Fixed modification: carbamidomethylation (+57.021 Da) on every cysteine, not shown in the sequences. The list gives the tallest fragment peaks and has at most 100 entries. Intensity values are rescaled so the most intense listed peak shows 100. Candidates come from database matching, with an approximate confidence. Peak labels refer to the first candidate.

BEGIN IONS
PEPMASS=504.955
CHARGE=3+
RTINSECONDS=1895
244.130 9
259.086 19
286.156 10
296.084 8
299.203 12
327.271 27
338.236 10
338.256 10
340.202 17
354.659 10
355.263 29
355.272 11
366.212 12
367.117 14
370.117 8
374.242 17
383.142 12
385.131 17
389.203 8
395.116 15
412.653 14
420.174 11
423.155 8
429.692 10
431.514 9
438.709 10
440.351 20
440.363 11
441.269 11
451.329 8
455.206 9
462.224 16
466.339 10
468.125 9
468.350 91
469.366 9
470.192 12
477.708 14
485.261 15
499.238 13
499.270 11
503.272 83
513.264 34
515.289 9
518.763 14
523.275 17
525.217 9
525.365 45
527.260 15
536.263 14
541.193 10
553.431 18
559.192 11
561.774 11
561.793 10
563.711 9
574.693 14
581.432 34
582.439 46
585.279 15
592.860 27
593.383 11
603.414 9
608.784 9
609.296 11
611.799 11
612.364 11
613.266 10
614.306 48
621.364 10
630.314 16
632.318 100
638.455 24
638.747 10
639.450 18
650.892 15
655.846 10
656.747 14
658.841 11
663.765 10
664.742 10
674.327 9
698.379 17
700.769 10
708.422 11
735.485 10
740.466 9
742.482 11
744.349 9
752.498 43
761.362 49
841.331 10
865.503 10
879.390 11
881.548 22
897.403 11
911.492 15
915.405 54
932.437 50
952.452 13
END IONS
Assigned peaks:
632.318,y5
468.350,b4
503.272,y4
915.405,y8-NH3
932.437,y8
761.362,y6
614.306,y5-H2O
752.498,b7
581.432,b5
327.271,a3
638.455,b6
881.548,b8
374.242,y3
485.261,y4-H2O
355.272,b3
441.269,b8++
561.793,b10-NH3++
338.236,b3-NH3
429.692,y7-NH3++
735.485,b7-NH3
244.130,y2-NH3
744.349,y6-NH3
451.329,b4-NH3
Match: KIILIGNEEEINK
Est. probability: 99%
Modified residues: none
Elemental formula: C67H117N17O22
Bonds covered: 8 of 12
Order not shown by the fragments: K1-I3, I11-K13

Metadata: Protease: trypsin.